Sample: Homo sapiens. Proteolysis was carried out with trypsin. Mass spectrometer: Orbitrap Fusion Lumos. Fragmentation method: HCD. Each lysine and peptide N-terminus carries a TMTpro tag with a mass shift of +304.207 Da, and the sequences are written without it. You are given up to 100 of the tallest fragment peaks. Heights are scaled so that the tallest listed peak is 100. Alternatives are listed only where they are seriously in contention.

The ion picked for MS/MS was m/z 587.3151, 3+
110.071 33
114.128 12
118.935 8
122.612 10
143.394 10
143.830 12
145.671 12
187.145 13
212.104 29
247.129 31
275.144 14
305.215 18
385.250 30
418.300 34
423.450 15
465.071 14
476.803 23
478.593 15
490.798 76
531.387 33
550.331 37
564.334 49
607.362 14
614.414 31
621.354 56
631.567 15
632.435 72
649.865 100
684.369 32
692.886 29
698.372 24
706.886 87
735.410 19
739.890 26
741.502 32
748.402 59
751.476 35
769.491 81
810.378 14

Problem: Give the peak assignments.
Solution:
b9++: 649.865
b10++: 706.886
b4: 769.491
b6++: 490.798
b3: 632.435
b11-H2O++: 748.402
b8++: 621.354
b7++: 564.334
b4-H2O: 751.476
b1: 418.300
b2: 531.387
H immonium: 110.071
a4: 741.502
y2: 247.129
b4++: 385.250
internal PN: 212.104
b10-NH3++: 698.372
cleaved tag: 305.215

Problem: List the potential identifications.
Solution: IITHPNFNGNTLD (confident)

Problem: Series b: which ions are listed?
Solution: b1, b2, b3, b4, b6, b7, b8, b9 and b10.

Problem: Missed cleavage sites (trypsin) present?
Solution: There are none.

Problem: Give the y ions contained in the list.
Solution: y2.